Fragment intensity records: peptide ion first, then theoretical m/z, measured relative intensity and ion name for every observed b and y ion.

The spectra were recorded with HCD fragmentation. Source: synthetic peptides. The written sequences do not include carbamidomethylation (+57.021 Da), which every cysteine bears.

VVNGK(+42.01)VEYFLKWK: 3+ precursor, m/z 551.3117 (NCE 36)
147.113 <360> (y1);
199.144 <569> (b2);
333.192 <999> (y2);
461.287 <679> (y3);
507.276 <40> (y7 2+);
540.314 <50> (b5);
556.811 <60> (y8 2+);
574.371 <430> (y4);
641.863 <110> (y9 2+);
670.374 <180> (y10 2+);
721.440 <450> (y5);
727.396 <120> (y11 2+);
884.503 <509> (y6);
1013.545 <769> (y7);
1112.614 <719> (y8)

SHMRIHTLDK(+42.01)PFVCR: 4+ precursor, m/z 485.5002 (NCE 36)
175.119 <310> (y1);
217.613 <30> (y3 2+);
225.098 <300> (b2);
335.150 <440> (y2);
339.673 <100> (y5 2+);
356.139 <30> (b3);
381.695 <200> (b6 2+);
432.219 <320> (b7 2+);
434.218 <999> (y3);
488.761 <130> (b8 2+);
512.240 <110> (b4);
546.274 <619> (b9 2+);
581.286 <639> (y4);
625.324 <100> (b5);
631.327 <250> (b10 2+);
678.339 <769> (y5);
762.383 <170> (b6);
1091.542 <270> (b9);
1261.647 <20> (b10)

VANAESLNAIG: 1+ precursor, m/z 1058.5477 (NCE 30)
171.113 <80> (b2);
285.156 <310> (b3);
356.193 <400> (b4);
485.235 <280> (b5);
572.267 <190> (b6);
685.352 <170> (b7);
799.394 <190> (b8);
870.432 <999> (b9);
983.516 <60> (b10)

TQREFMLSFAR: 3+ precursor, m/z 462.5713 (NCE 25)
175.119 <30> (y1);
230.114 <20> (b2);
240.632 <40> (y4 2+);
246.156 <80> (y2);
258.132 <20> (b4 2+);
297.174 <50> (y5 2+);
331.666 <80> (b5 2+);
386.215 <20> (b3);
393.224 <210> (y3);
397.187 <80> (b6 2+);
453.729 <30> (b7 2+);
480.257 <999> (y4);
497.245 <20> (b8 2+);
515.257 <50> (b4);
578.800 <110> (y9 2+);
593.341 <549> (y5);
642.830 <60> (y10 2+);
662.326 <310> (b5);
724.381 <80> (y6);
793.366 <440> (b6);
906.450 <50> (b7)

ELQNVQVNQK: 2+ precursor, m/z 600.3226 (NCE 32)
147.113 <150> (y1);
243.134 <150> (b2);
275.171 <180> (y2);
308.674 <10> (y5 2+);
358.208 <20> (y6 2+);
371.193 <150> (b3);
389.214 <999> (y3);
479.259 <40> (y8 2+);
485.235 <80> (b4);
488.283 <669> (y4);
535.801 <20> (y9 2+);
584.304 <100> (b5);
616.341 <949> (y5);
712.362 <20> (b6);
715.410 <509> (y6);
811.431 <30> (b7);
829.453 <869> (y7);
957.511 <300> (y8)

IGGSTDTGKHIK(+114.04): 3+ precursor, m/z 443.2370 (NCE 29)
171.113 <70> (b2);
261.156 <230> (y1);
374.240 <130> (y2);
399.235 <70> (y6 2+);
456.749 <40> (y7 2+);
477.736 <10> (b10 2+);
507.272 <120> (y8 2+);
511.299 <90> (y3);
550.788 <230> (y9 2+);
579.299 <380> (y10 2+);
607.810 <999> (y11 2+);
639.394 <30> (y4);
696.415 <110> (y5);
797.463 <140> (y6);
912.490 <120> (y7);
954.464 <100> (b10);
1013.537 <40> (y8);
1100.569 <10> (y9)